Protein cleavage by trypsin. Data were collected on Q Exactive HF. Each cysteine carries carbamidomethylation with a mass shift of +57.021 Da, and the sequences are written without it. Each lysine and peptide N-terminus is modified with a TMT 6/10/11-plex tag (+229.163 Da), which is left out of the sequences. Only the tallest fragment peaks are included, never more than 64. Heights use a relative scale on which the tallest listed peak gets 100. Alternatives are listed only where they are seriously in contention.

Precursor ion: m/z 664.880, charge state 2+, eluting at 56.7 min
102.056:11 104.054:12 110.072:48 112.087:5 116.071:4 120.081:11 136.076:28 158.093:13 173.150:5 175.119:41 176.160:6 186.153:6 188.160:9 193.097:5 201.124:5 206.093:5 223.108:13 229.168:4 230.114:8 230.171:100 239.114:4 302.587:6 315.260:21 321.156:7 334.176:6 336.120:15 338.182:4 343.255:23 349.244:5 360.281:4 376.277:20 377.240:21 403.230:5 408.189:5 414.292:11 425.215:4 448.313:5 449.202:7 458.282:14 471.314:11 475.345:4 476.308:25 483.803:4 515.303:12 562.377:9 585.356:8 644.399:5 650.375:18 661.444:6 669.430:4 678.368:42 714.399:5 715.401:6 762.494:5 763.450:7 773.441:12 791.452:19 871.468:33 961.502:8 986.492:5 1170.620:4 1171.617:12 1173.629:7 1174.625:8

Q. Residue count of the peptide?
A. The peptide has 9 residues.

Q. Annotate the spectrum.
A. y1 +R at 175.119 | y2 +Y at 338.182 | y3 +S at 425.215 | y7 at 871.468 | y8 +D at 986.492 | b1 +I at 343.255 | b2 +D at 458.282 | b3 +G at 515.303 | b4 +Y at 678.368 | b5 +I at 791.452 | y1-NH3 at 158.093 | y2-NH3 at 321.156 | y3-NH3 at 408.189 | b5-H2O at 773.441 | a1 at 315.260 | a4 at 650.375 | internal GYI at 334.176 | internal DGY at 336.120 | internal DGYI at 449.202 | imm R-NH3 at 112.087 | imm Y at 136.076 | whole tag at 230.171

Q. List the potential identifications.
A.
  IDGYIISYR (99%)
Likely interfering peptide: FVPAEMGMHTVSVK, 3+, precursor 664.37. Ions: y1 at 376.277 | y2 at 475.345 | b2 at 476.308 | y3 at 562.377 | b4 at 644.399 | y4 at 661.444 | y5 at 762.494 | b7 at 961.502